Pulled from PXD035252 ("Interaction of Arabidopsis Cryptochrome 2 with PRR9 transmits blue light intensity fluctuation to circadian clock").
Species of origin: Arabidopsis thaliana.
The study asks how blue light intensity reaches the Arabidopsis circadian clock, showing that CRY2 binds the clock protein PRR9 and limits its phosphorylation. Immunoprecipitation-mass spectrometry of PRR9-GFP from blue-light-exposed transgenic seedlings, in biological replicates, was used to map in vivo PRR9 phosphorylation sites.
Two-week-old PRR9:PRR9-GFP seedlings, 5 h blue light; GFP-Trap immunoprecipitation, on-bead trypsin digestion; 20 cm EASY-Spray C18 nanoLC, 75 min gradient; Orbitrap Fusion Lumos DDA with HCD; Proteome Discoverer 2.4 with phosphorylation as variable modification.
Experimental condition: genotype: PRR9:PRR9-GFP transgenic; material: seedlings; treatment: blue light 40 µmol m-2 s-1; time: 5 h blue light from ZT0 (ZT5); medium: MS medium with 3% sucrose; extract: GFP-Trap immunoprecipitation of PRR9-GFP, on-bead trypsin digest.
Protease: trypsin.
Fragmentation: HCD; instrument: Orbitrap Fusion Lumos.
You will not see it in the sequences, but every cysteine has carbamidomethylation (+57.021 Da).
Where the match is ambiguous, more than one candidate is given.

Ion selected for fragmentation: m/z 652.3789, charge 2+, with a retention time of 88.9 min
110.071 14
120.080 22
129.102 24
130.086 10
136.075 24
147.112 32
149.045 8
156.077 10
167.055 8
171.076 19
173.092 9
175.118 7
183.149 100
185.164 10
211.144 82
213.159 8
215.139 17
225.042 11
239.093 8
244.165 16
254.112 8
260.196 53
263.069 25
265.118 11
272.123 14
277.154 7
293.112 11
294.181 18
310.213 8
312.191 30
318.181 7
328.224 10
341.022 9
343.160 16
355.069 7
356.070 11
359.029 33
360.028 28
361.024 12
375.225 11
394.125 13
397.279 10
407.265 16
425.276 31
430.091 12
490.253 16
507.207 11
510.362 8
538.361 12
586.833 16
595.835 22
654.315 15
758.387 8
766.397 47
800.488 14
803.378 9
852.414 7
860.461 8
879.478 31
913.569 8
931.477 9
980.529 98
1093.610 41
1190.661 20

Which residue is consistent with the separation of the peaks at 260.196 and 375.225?
The two peaks differ by 115.029; this matches aspartate (D), residue mass 115.027.

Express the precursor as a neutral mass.
1302.743 Da, from (m/z − 1.00728) × 2.

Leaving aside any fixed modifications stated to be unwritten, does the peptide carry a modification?
No, there is none to report.

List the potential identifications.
{"IPLTLIYDDIK": 0.99}

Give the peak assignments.
  129.10 y(1)-H2O
  130.09 y(1)-NH3
  136.08 Imm-Y
  147.11 y(1)
  183.15 a(2)
  211.14 b(2)
  215.14 internal LT
  260.20 y(2)
  277.15 internal IY
  294.18 internal PLT-H2O
  310.21 internal LTL-H2O
  312.19 internal PLT
  328.22 internal LTL
  375.23 y(3)
  394.13 internal YDD
  397.28 a(4)
  407.27 b(4)-H2O
  425.28 b(4)
  490.25 y(4)
  507.21 internal IYDD
  510.36 a(5)
  538.36 b(5)
  586.83 y(10)-H2O++
  595.84 y(10)++
  766.40 y(6)
  879.48 y(7)
  980.53 y(8)
  1093.61 y(9)
  1190.66 y(10)

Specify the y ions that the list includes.
y1, y2, y3, y4, y6, y7, y8, y9 and y10.

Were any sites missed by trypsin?
Zero missed sites.

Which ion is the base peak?
It is a(2) at m/z 183.149: the first 2 residues (IP), charge 1+, minus CO.

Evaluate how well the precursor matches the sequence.
Error in ppm: -0.2 (calculated m/z 652.3790).